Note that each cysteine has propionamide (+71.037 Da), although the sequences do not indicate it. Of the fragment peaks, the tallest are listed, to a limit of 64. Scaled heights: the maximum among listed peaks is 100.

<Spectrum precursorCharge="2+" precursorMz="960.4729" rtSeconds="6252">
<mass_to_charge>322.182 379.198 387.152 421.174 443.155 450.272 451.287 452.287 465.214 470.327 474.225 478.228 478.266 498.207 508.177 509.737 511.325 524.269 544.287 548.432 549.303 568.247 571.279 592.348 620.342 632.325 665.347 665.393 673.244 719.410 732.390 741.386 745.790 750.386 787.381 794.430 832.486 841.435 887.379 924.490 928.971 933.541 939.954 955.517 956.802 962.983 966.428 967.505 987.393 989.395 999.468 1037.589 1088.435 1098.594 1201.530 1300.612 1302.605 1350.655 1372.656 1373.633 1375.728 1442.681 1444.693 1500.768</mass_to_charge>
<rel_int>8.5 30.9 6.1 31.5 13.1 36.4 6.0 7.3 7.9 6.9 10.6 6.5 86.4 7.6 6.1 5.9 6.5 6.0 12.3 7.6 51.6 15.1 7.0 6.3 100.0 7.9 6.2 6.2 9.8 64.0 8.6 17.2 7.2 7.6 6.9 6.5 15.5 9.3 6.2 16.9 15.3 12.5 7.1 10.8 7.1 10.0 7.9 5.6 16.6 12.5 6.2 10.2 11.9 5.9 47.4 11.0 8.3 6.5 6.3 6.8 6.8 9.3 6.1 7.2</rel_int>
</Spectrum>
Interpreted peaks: y_4+ = 549.303 | y_6+ = 719.410 | y_7+ = 832.486 | b_9+ = 1088.435 | b_10+ = 1201.530 | b_11+ = 1300.612 | b_13+ = 1442.681
Best candidate: DHICKDM(+15.99)SALVAARM(+15.99)R
Confidence in the match: good
Mods: oxidation on M7 and oxidation on M15
Molecular formula: C77H134N26O25S3
Precursor error: +7.1 ppm
Bond coverage: 5 of 15
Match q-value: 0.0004
Taxon: Homo sapiens
Residues whose order the peaks leave open: D1-A9, R14-R16

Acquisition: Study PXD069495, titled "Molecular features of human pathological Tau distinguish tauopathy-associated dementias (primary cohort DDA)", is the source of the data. The sample was obtained from Homo sapiens. Recorded for this sample: material: cerebral cortex; clinical group: chronic traumatic encephalopathy; extract: sarkosyl-insoluble fraction. Protease: trypsin. Instrument = timsTOF Pro.